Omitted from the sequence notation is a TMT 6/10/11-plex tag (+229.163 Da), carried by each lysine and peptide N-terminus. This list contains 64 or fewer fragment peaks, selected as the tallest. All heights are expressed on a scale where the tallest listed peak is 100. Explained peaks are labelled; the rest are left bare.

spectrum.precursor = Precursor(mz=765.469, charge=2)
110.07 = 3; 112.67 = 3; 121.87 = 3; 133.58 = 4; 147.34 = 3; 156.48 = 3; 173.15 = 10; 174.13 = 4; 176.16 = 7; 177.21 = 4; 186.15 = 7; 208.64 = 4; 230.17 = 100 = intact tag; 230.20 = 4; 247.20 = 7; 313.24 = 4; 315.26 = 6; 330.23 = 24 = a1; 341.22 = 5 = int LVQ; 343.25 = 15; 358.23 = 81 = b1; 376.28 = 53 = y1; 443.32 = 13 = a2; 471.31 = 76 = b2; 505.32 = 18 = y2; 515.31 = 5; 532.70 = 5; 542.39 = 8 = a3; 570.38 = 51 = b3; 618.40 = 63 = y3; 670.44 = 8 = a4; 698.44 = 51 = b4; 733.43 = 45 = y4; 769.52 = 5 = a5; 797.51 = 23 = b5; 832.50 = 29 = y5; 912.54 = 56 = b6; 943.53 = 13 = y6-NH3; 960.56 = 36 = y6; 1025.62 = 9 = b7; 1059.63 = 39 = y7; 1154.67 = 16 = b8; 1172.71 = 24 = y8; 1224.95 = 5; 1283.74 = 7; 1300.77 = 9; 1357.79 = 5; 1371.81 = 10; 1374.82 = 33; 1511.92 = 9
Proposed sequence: QLVQVDLEK (99%)
Elemental formula: C63[13C]8H122N14[15N]2O20 | Theoretical neutral mass: 1528.9230 Da | Intensity explained: 82% | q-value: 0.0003 | Observed mass: 1528.923 Da | Stretches of unproven order: none

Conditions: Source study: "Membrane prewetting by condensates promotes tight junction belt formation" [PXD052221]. Source organism: Canis lupus familiaris. Digestion was done with trypsin. These spectra were measured on Orbitrap Fusion Lumos.